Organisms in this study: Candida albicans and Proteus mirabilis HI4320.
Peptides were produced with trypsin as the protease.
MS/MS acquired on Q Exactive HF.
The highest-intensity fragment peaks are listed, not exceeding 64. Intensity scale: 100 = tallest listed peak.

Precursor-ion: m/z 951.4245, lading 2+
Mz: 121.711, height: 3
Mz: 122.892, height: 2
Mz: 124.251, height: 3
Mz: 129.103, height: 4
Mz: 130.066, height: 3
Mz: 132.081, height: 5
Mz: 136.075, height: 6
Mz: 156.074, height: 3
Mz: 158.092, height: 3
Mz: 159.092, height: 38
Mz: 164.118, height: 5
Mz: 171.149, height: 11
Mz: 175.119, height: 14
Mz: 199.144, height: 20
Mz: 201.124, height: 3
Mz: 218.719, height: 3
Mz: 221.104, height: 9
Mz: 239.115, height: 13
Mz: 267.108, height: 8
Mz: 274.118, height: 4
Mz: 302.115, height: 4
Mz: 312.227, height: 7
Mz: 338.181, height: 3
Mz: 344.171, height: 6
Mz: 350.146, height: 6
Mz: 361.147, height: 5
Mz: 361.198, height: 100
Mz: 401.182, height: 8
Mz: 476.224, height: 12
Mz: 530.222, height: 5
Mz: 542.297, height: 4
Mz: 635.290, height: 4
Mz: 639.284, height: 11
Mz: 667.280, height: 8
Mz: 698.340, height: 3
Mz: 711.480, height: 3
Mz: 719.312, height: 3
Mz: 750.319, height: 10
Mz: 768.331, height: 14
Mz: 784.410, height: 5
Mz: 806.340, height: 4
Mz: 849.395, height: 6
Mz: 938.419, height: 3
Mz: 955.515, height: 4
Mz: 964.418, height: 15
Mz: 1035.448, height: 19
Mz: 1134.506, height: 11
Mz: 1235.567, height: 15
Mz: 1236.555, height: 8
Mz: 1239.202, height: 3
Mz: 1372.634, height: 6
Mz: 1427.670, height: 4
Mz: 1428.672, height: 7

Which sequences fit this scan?
1. VDWEHTVAGTSGADDWR (confidence 99%)

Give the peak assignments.
y1+ at 175.119, y2+ at 361.198, y3+ at 476.224, y6+ at 719.312, y7+ at 806.340, y9+ at 964.418, y10+ at 1035.448, y11+ at 1134.506, y12+ at 1235.567, y13+ at 1372.634, b3+ at 401.182, b4+ at 530.222, b5+ at 667.280, b6+ at 768.331, y1-NH3+ at 158.092, y2-NH3+ at 344.171, b6-H2O+ at 750.319, b7-H2O+ at 849.395, a5+ at 639.284, internal TV at 201.124, internal HT-H2O at 221.104, internal HT at 239.115, internal EH at 267.108, internal DW-CO at 274.118, internal DW at 302.115, internal HTV at 338.181, imm(W) at 159.092

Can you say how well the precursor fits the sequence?
The mass error is +0.2 ppm, as the calculated m/z is 951.4243.

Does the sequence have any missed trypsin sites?
Zero missed sites.

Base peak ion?
For m/z 361.198, the assignment is y2+: the last 2 residues (WR), charge 1+.

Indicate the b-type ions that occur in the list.
b3, b4, b5 and b6.